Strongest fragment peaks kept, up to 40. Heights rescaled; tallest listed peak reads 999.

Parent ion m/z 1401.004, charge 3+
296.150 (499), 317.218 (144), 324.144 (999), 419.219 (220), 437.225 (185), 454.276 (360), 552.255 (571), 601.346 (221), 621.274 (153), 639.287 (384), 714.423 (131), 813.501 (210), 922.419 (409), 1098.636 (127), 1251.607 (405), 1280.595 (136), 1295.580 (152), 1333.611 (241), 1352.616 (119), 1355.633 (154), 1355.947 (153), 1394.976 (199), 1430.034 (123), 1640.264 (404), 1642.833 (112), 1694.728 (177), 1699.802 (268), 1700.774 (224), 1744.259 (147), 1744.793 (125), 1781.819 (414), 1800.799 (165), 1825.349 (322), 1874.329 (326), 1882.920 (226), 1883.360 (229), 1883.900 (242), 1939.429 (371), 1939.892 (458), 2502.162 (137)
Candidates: {"HWLDSPWPGFFTLDGQPRSMTCPSTGLEEDVLFHIGK": "90%"}
Formula: C192H278N48O55S2; Calculated monoisotopic mass: 4199.9874 Da; Cleavages seen: 12 of 36; Protein: 2-oxoglutarate dehydrogenase complex component E1 (Ogdh, Q60597); Species: Mus musculus; Precursor neutral mass: 4199.990 Da; Order taken from the database: H1-W2, P6-W7, P8-D14, G15-C22, P23-D30, I35-K37
What each peak is:
296.150 499 a2
317.218 144 y3
324.144 999 b2
419.219 220 b3-H2O
437.225 185 b3
454.276 360 y4
552.255 571 b4
601.346 221 y5
621.274 153 b5-H2O
639.287 384 b5
714.423 131 y6
813.501 210 y7
922.419 409 b7
1098.636 127 unknown
1251.607 405 y23++
1280.595 136 b22++
1295.580 152 unknown
1333.611 241 unknown
1352.616 119 b11-H2O
1355.633 154 unknown
1355.947 153 unknown
1394.976 199 p-H2O+++
1430.034 123 unknown
1640.264 404 y30++
1642.833 112 unknown
1694.728 177 b30++
1699.802 268 b14
1700.774 224 unknown
1744.259 147 b31++
1744.793 125 unknown
1781.819 414 unknown
1800.799 165 b32++
1825.349 322 y33++
1874.329 326 b33++
1882.920 226 y34++
1883.360 229 unknown
1883.900 242 unknown
1939.429 371 y35++
1939.892 458 unknown
2502.162 137 y23

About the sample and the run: Taxonomy: Mus musculus. Proteins were proteolysed with trypsin. How were the spectra acquired? On Q Exactive HF-X, using HCD.